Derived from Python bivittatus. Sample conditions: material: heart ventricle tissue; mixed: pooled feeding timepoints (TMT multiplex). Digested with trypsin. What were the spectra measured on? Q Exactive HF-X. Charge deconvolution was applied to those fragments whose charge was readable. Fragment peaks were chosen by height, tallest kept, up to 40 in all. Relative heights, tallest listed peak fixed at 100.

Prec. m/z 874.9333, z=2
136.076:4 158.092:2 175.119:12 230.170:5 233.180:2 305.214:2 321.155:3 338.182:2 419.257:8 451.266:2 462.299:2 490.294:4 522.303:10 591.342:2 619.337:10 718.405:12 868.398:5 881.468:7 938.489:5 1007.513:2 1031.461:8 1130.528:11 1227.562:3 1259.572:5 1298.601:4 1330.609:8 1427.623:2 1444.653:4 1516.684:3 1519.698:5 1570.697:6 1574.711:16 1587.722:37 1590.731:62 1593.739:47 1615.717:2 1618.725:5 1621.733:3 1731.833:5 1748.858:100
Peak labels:
175.119 y1 +R
338.182 y2 +Y
451.266 y3 +L
522.303 y4 +A
868.398 y7 +GC[Carbamidomethyl]E
1031.461 y8 +Y
1130.528 y9 +V
1259.572 y10 +E
1330.609 y11 +A
419.257 b1 +[TMTpro]-N
490.294 b2 +A
619.337 b3 +E
718.405 b4 +V
881.468 b5 +Y
938.489 b6 +G
1227.562 b8 +C[Carbamidomethyl]E
1298.601 b9 +A
158.092 y1-NH3
321.155 y2-NH3
462.299 a2
591.342 a3
1748.858 precursor
136.076 immonium Y
305.214 whole tag
Candidate sequences:
  [TMTpro]-NAEVYGC[Carbamidomethyl]EALYR, 0.99
Modified residues: a TMTpro tag on the N-terminus and carbamidomethylation on C7 | Calculated monoisotopic mass: 1747.8524 Da | Precursor mass error: -0.2 ppm | Share of listed intensity explained: 53% | From protein: Hemoglobin subunit alpha-A-like (LOC103065867, A0A9F2MWP2) | Location: 21-32 | Order taken from the database: C7-E8